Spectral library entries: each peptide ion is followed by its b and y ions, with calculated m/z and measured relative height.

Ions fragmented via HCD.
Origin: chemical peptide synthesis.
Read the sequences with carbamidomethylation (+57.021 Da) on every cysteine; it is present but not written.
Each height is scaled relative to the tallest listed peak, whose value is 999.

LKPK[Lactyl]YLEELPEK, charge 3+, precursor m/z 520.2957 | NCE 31
147.113 358 y1
187.108 64 y3(2+)
242.186 102 b2
243.650 6 y4(2+)
270.181 155 b4(2+)
276.155 145 y2
339.239 2 b3
351.713 32 b5(2+)
373.208 999 y3
408.255 27 b6(2+)
429.234 25 y7(2+)
486.292 201 y4
537.297 12 b8(2+)
539.355 86 b4
610.824 2 y9(2+)
615.335 209 y5
659.350 161 y10(2+)
702.419 145 b5
723.398 114 y11(2+)
744.377 428 y6
815.503 36 b6
857.461 79 y7
944.545 36 b7
1020.525 72 y8
1073.588 64 b8
1186.672 4 b9

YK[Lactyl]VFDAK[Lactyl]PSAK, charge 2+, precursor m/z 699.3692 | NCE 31
147.113 503 y1
218.150 372 y2
305.182 74 y3
364.187 999 b2
402.235 552 y4
463.255 194 b3
602.351 133 y5
610.324 63 b4
626.316 27 b10(2+)
673.388 266 y6
788.415 25 y7
935.483 149 y8
1034.552 155 y9

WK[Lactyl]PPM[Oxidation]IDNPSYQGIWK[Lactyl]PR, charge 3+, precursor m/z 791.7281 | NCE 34
175.119 791 y1
272.172 504 y2
387.203 362 b2
472.288 355 y3
658.367 603 y4
828.473 999 y6
956.531 530 y7
1119.595 743 y8
1303.679 277 y10

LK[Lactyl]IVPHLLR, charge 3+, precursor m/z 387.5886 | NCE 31
175.119 240 y1
269.677 238 y4(2+)
288.203 103 y2
312.210 15 b5(2+)
314.207 382 b2
318.203 895 y5(2+)
367.737 106 y6(2+)
380.739 55 b6(2+)
401.287 244 y3
427.292 97 b3
524.337 249 y8(2+)
526.360 95 b4
538.346 180 y4
623.413 24 b5
635.399 999 y5
734.467 235 y6
760.472 6 b6
847.551 33 y7
873.556 16 b7

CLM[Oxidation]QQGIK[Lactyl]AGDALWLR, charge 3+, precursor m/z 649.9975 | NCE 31
175.119 999 y1
288.203 149 y2
474.282 177 y3
549.216 6 b4
551.306 92 y9(2+)
587.366 86 y4
588.281 26 b10(2+)
658.404 427 y5
700.388 99 y12(2+)
734.296 43 b6
764.418 25 y13(2+)
773.430 285 y6
830.452 732 y7
901.489 641 y8
1047.496 17 b8
1101.605 333 y9
1214.689 8 y10
1271.711 23 y11

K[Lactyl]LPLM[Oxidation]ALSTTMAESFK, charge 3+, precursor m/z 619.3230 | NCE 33
147.113 282 y1
294.181 211 y2
314.207 231 b2
336.193 734 b5(2+)
371.712 105 b6(2+)
381.213 280 y3
411.260 83 b3
471.770 73 b8(2+)
510.256 216 y4
524.344 525 b4
581.293 467 y5
671.380 413 b5
712.333 460 y6
742.417 999 b6
813.381 423 y7
855.501 51 b7
914.429 320 y8
1001.461 923 y9
1114.545 53 y10
1185.582 60 y11

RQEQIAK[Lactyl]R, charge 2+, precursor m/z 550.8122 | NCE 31
175.119 999 y1
271.638 29 b4(2+)
280.182 7 y4(2+)
285.167 40 b2
328.180 46 b5(2+)
363.698 60 b6(2+)
375.235 57 y2
414.210 197 b3
446.272 101 y3
463.756 58 b7(2+)
472.762 2 y7(2+)
559.356 50 y4
655.352 264 b5
687.415 200 y5
726.389 539 b6
816.457 162 y6
926.505 515 b7
944.516 295 y7

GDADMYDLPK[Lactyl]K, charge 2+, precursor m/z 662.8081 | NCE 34
147.113 130 y1
173.056 142 b2
244.093 165 b3
347.229 119 y2
359.120 130 b4
444.282 999 y3
490.160 47 b5
541.265 36 y8(2+)
557.366 251 y4
672.393 204 y5
835.456 308 y6
966.496 246 y7
1081.523 244 y8
1152.561 183 y9

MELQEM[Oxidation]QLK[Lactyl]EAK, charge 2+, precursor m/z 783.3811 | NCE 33
147.113 176 y1
218.150 205 y2
261.090 999 b2
347.193 207 y3
374.174 124 b3
502.233 67 b4
547.309 331 y4
596.798 19 y9(2+)
631.276 21 b5
660.393 161 y5
788.451 157 y6
906.370 23 b7
935.487 154 y7
1064.529 264 y8
1192.588 172 y9
1305.672 73 y10

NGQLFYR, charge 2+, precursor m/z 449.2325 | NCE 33
175.119 999 y1
338.182 105 y2
485.251 484 y3
598.335 542 y4
783.415 914 y6

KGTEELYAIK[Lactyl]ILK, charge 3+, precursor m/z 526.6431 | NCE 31
147.113 603 y1
186.124 99 b2
187.144 500 y3(2+)
260.197 377 y2
287.171 59 b3
287.202 96 y4(2+)
329.674 14 b6(2+)
343.744 177 y5(2+)
373.281 281 y3
379.263 135 y6(2+)
416.214 77 b4
460.794 79 y7(2+)
517.336 24 y8(2+)
545.257 658 b5
573.397 672 y4
658.341 999 b6
659.866 11 b11(2+)
686.481 622 y5
696.903 29 y11(2+)
716.408 23 b12(2+)
757.518 779 y6
821.404 244 b7
892.441 278 b8
920.582 284 y7
1005.525 115 b9
1033.666 8 y8
1205.641 40 b10
1318.725 37 b11

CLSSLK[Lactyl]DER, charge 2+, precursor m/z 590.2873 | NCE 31
175.119 509 y1
274.122 21 b2
304.162 254 y2
361.154 23 b3
419.188 59 y3
453.730 25 y7(2+)
503.232 16 b8(2+)
619.305 128 y4
732.389 113 y5
819.421 196 y6
906.453 999 y7
1019.537 72 y8